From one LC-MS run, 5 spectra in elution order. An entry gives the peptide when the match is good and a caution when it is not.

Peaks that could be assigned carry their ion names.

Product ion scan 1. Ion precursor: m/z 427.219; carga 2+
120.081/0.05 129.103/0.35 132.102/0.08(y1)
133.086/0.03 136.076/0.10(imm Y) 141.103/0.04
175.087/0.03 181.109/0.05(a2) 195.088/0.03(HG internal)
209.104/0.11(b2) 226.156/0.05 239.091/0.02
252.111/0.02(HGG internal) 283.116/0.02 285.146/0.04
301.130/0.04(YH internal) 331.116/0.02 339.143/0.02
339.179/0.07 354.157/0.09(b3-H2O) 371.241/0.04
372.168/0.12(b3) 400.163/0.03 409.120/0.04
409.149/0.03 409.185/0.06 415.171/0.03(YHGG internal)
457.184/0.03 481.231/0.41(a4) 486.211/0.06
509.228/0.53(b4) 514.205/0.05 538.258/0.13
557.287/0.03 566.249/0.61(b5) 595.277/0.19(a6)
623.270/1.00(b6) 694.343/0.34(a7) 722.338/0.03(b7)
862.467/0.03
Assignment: HAYHGGVL, probability 99%
Intensity explained: 75%
Order not fixed by the main ion series: H1-A2

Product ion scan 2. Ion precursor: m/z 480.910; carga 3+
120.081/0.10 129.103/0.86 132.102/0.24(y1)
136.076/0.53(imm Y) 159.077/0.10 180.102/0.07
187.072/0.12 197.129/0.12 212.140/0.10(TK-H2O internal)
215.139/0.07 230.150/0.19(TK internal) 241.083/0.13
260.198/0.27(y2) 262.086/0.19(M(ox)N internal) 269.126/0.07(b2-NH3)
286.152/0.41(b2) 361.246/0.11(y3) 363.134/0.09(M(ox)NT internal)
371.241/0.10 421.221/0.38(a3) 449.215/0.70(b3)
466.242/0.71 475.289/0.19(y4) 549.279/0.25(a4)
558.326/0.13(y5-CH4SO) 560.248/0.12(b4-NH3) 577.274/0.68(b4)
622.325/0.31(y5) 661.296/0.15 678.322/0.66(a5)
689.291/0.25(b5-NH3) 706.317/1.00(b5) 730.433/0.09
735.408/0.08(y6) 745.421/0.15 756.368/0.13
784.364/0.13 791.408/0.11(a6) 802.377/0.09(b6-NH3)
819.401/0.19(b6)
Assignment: REYQELM(ox)NTKL, probability 99%
Intensity explained: 71%
Order not fixed by the main ion series: R1-E2

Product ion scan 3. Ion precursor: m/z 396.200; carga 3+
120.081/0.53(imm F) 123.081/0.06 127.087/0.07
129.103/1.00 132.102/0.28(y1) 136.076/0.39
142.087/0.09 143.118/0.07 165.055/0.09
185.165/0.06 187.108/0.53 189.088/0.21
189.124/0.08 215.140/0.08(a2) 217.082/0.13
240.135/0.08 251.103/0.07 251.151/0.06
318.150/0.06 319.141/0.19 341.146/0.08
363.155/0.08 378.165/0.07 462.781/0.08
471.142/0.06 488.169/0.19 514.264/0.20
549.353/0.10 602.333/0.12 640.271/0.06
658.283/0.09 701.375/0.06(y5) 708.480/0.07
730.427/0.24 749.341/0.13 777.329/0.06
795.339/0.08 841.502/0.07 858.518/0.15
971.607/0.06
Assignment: LEDQERHFL, probability 35%

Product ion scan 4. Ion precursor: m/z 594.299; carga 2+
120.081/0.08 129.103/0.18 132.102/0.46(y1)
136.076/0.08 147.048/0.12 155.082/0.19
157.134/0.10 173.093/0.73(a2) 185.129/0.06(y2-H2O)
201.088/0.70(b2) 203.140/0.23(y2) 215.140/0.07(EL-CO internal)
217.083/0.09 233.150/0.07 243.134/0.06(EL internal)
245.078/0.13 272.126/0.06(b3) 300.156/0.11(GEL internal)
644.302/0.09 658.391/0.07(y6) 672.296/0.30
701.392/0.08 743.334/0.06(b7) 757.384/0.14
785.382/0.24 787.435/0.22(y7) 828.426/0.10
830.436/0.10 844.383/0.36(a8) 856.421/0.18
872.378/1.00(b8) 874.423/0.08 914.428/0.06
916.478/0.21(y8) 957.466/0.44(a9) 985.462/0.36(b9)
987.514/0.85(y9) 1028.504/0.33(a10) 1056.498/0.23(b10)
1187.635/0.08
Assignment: AEAEERGELAL, probability 99%
Intensity explained: 73%
Order not fixed by the main ion series: A1-E2, R6-G7

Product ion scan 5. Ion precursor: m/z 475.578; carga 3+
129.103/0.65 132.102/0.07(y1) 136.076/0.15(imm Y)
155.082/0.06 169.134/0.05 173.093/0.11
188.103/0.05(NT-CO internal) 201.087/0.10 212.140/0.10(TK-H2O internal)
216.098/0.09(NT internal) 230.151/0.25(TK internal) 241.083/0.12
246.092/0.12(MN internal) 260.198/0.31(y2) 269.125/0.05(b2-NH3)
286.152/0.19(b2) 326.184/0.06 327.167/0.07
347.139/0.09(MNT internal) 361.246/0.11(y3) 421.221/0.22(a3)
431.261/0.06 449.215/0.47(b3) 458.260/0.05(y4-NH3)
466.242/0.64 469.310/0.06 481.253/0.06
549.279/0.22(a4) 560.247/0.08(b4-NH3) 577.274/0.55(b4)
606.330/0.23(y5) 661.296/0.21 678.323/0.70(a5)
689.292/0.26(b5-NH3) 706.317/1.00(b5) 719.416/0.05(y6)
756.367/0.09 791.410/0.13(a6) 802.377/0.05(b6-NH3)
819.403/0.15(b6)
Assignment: REYQELMNTKL, probability 99%
Intensity explained: 71%
Order not fixed by the main ion series: R1-E2, M7-N8

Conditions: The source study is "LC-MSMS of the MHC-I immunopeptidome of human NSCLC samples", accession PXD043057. Origin (species): Homo sapiens. Frozen tumor tissue homogenized in CHAPS lysis buffer; MHC I complexes immunoprecipitated with W6/32 antibody beads, acid-eluted, peptides desalted on C18 stage tips; label-free nanoLC-MS/MS (C18, positive mode) on Q Exactive HF or Orbitrap Exploris 480. Sample conditions: material: lung tumor tissue; clinical group: non-small cell lung carcinoma; extract: MHC class I immunoprecipitation (W6/32), eluted peptides. No protease was added before measurement.